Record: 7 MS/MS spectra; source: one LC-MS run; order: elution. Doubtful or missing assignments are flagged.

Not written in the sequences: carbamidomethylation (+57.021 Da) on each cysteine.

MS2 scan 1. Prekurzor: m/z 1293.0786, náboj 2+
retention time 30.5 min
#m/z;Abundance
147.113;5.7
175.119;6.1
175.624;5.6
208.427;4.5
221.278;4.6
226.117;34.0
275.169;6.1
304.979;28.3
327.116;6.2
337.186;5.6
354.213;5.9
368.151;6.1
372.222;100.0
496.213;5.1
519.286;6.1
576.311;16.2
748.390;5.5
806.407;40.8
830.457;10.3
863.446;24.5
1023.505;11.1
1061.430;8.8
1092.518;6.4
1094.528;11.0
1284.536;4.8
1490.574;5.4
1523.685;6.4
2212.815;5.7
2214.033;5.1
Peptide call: GKSPSCSNQDSGDAVASTSTAGFPQK picked at isotope +1
Certainty: 90%
Mods: only the fixed ones; Calculated monoisotopic mass: 2583.1507 Da; Residues whose order the peaks leave open: G1-D10, S11-V15, S17-S19, T20-A21
Peaks accounted for: 147.113 -> y1 | 275.169 -> y2 | 372.222 -> y3 | 519.286 -> y4 | 576.311 -> y5 | 748.390 -> y7 | 1023.505 -> y10 | 1094.528 -> y11 | 1061.430 -> b10 | 354.213 -> y3-H2O | 226.117 -> int PQ

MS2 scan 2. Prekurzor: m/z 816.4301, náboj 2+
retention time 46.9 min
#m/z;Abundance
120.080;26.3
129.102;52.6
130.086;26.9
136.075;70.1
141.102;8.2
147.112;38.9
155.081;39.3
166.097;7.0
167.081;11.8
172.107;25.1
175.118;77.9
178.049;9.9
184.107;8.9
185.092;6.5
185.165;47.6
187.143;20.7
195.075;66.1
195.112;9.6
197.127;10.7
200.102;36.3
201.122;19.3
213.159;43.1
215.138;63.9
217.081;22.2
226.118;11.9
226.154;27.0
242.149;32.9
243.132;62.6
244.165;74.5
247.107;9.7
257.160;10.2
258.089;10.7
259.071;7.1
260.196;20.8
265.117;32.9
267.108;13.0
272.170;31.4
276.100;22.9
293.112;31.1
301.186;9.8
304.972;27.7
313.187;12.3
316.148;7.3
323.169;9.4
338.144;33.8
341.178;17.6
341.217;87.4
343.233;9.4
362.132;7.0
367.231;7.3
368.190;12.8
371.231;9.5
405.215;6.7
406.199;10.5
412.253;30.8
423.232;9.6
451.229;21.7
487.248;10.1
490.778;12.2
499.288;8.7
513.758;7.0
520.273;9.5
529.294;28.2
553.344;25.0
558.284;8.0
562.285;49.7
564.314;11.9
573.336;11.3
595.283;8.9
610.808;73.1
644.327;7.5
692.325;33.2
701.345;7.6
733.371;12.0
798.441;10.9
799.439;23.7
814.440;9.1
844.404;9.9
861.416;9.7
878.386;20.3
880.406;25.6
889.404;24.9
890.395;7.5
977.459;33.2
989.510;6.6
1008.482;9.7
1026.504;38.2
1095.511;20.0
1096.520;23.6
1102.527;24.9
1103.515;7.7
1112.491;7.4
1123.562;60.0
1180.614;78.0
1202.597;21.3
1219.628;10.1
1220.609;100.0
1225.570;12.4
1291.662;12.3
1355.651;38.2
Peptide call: VLQAPPPDIGN[Deamidated]GEVPK
Certainty: 98%
Mods: deamidation on N11; Calculated monoisotopic mass: 1630.8566 Da; Residues whose order the peaks leave open: V1-L2, P7-D8, G12-E13
Peaks accounted for: 147.112 -> y1 | 244.165 -> y2 | 343.233 -> y3 | 529.294 -> y5 | 644.327 -> y6 | 701.345 -> y7 | 814.440 -> y8 | 1026.504 -> y10 | 513.758 -> y10 2+ | 1123.562 -> y11 | 562.285 -> y11 2+ | 1220.609 -> y12 | 610.808 -> y12 2+ | 1291.662 -> y13 | 213.159 -> b2 | 341.217 -> b3 | 412.253 -> b4 | 129.102 -> y1-H2O | 130.086 -> y1-NH3 | 226.154 -> y2-H2O | 1008.482 -> y10-H2O | 1202.597 -> y12-H2O | 185.165 -> a2 | 313.187 -> int LQA | 520.273 -> int PPPDI

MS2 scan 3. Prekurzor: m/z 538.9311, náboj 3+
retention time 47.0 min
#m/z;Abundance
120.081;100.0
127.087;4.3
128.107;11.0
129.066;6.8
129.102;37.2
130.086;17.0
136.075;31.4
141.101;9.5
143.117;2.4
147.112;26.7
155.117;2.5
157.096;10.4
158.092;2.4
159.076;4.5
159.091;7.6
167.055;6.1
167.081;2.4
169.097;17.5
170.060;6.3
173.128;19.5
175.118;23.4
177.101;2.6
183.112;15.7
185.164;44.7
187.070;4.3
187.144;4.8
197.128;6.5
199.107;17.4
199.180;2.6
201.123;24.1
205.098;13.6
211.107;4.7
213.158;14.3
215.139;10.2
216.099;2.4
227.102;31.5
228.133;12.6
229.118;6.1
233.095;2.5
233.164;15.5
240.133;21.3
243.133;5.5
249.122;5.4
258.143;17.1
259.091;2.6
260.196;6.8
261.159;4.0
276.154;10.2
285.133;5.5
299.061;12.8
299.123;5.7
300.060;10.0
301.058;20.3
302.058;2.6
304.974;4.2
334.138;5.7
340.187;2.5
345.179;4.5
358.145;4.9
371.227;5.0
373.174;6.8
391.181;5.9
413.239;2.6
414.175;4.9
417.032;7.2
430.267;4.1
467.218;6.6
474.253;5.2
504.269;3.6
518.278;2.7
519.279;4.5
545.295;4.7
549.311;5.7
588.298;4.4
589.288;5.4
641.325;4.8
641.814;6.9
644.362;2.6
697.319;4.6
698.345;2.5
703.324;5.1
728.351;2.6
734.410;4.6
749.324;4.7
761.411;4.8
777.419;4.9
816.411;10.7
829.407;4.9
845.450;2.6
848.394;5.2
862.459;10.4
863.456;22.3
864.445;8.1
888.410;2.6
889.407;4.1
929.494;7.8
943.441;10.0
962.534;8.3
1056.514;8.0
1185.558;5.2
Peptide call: GSISSMSSVSSVLDEK picked at isotope +2
Certainty: 75%
Close rivals: something else, 25%
Peaks accounted for: 147.112 -> y1 | 276.154 -> y2 | 391.181 -> y3 | 504.269 -> y4 | 258.143 -> b3 | 345.179 -> b4 | 129.102 -> y1-H2O | 130.086 -> y1-NH3 | 373.174 -> y3-H2O | 240.133 -> b3-H2O

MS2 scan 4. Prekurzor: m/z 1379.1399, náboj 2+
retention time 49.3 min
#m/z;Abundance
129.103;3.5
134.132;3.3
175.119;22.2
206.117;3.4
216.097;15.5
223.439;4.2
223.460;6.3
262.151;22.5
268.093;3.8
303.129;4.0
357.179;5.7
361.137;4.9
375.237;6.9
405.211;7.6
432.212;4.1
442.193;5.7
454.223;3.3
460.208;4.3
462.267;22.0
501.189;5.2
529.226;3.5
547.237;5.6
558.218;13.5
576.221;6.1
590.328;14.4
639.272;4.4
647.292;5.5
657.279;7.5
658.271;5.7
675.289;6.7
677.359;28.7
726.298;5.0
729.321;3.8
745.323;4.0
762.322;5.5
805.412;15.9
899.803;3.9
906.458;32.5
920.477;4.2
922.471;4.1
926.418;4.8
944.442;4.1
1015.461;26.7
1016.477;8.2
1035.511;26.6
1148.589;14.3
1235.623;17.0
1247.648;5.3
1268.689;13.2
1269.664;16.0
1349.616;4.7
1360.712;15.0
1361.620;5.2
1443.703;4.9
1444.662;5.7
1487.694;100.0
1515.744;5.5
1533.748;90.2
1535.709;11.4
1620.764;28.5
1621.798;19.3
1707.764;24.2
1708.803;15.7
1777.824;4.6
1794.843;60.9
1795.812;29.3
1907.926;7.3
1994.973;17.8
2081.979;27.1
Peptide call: SQSSEGVSSLSSSPSNSLETQSQSLSR picked at isotope +1
Certainty: 99%
Mods: none; Calculated monoisotopic mass: 2755.2744 Da; Residues whose order the peaks leave open: S1-Q2, S4-G6, P14-N16
Peaks accounted for: 175.119 -> y1 | 262.151 -> y2 | 375.237 -> y3 | 462.267 -> y4 | 590.328 -> y5 | 677.359 -> y6 | 805.412 -> y7 | 906.458 -> y8 | 1035.511 -> y9 | 1148.589 -> y10 | 1235.623 -> y11 | 1533.748 -> y14 | 1620.764 -> y15 | 1794.843 -> y17 | 1907.926 -> y18 | 1994.973 -> y19 | 2081.979 -> y20 | 216.097 -> b2 | 303.129 -> b3 | 576.221 -> b6 | 675.289 -> b7 | 762.322 -> b8 | 1515.744 -> y14-H2O | 1777.824 -> y17-NH3 | 501.189 -> b5-H2O | 558.218 -> b6-H2O | 657.279 -> b7-H2O | 658.271 -> b7-NH3 | 944.442 -> b10-H2O | 361.137 -> int SSEG

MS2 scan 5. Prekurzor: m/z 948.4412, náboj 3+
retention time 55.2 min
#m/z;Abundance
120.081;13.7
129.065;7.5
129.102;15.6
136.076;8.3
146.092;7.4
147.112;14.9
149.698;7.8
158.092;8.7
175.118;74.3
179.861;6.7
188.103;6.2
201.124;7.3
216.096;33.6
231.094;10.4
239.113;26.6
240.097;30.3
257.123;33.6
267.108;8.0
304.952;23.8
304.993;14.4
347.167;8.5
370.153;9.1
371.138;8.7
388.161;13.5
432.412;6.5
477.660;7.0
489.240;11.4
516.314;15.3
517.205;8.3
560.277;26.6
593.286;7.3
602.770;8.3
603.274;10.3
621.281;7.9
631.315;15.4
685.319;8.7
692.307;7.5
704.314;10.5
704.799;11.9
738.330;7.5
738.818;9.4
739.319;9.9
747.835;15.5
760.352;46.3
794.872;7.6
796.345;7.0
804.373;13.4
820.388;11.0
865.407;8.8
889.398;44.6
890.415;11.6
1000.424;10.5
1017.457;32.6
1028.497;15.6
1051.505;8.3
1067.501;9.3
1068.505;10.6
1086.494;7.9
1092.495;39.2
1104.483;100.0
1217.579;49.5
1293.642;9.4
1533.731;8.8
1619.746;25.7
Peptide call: QQMLHAQTFHSDSLLSQEEAAAAGDR picked at isotope +2
Certainty: 99%
Mods: none; Calculated monoisotopic mass: 2840.3148 Da; Residues whose order the peaks leave open: L4-H10, S11-L14, G24-D25
Peaks accounted for: 175.118 -> y1 | 347.167 -> y3 | 489.240 -> y5 | 560.277 -> y6 | 631.315 -> y7 | 760.352 -> y8 | 889.398 -> y9 | 1017.457 -> y10 | 1104.483 -> y11 | 1217.579 -> y12 | 1619.746 -> y16 | 257.123 -> b2 | 388.161 -> b3 | 158.092 -> y1-NH3 | 1000.424 -> y10-NH3 | 239.113 -> b2-H2O | 240.097 -> b2-NH3 | 370.153 -> b3-H2O | 371.138 -> b3-NH3 | 621.281 -> b5-NH3 | 1067.501 -> b9-H2O | 603.274 -> b10-NH3 2+ | 704.314 -> b12-NH3 2+ | 129.065 -> int AG | 188.103 -> int SQ-CO | 201.124 -> int SL | 216.096 -> int SQ | 120.081 -> immonium F | 1068.505 -> b9-H2O isotope

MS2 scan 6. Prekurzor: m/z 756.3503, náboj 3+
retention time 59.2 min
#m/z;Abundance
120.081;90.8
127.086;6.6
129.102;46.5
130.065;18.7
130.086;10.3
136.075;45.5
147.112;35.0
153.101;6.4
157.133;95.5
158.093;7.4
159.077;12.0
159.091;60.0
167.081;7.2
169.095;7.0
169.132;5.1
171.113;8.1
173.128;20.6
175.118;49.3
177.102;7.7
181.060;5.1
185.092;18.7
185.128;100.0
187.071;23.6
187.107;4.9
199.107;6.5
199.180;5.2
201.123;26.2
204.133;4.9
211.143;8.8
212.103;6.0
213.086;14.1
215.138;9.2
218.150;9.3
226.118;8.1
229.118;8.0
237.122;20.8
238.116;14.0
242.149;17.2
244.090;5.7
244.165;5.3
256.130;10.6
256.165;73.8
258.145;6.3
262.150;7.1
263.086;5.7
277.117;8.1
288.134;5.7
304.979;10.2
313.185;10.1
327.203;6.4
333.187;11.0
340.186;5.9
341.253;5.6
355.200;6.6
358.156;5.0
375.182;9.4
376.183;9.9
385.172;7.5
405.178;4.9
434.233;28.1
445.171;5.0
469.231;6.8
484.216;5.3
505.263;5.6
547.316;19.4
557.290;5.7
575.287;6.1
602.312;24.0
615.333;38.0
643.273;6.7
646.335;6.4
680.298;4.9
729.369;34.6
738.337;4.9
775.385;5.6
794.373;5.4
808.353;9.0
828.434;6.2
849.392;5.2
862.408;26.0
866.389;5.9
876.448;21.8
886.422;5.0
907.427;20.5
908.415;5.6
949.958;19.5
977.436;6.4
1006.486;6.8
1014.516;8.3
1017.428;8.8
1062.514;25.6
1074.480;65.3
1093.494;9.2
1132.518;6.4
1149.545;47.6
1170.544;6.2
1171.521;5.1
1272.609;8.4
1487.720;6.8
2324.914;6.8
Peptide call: EGFEAPMPSAVSGENSQLTASR picked at isotope +2
Certainty: 90%
Mods: none; Calculated monoisotopic mass: 2264.0379 Da; Residues whose order the peaks leave open: E1-G2, F3-A10, G13-E14, N15-Q17
Peaks accounted for: 175.118 -> y1 | 262.150 -> y2 | 333.187 -> y3 | 434.233 -> y4 | 547.316 -> y5 | 876.448 -> y8 | 1062.514 -> y10 | 1149.545 -> y11 | 187.071 -> b2 | 1017.428 -> b10 | 158.093 -> y1-NH3 | 1132.518 -> y11-NH3 | 445.171 -> b4-H2O | 159.077 -> a2 | 238.116 -> int PSA-H2O | 256.130 -> int PSA | 258.145 -> int SAV | 405.178 -> int GFEA | 120.081 -> immonium F

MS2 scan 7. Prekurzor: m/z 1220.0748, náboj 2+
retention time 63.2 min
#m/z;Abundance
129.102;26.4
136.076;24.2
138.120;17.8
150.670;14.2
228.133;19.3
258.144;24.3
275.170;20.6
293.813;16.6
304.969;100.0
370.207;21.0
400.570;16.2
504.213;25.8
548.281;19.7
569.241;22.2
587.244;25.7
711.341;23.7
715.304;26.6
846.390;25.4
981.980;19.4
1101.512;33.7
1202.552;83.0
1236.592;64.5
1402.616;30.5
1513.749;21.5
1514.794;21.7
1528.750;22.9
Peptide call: KPQESSAIEMTPIEADYSWQK picked at isotope +1
Certainty: 90%
Mods: none; Calculated monoisotopic mass: 2437.1471 Da; Residues whose order the peaks leave open: K1-M10, P12-D16, S18-W19, Q20-K21
Peaks accounted for: 275.170 -> y2 | 548.281 -> y4 | 711.341 -> y5 | 1236.592 -> y10 | 1101.512 -> b10 | 1202.552 -> b11 | 129.102 -> y1-H2O | 258.144 -> y2-NH3 | 136.076 -> immonium Y

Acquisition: In terms of species, the sample is from Mus musculus. Conditions of this sample: material: male germ cells; fraction: fraction 1. The proteins had been digested by trypsin. Instrument used: Q Exactive HF. Fragmentation used: HCD.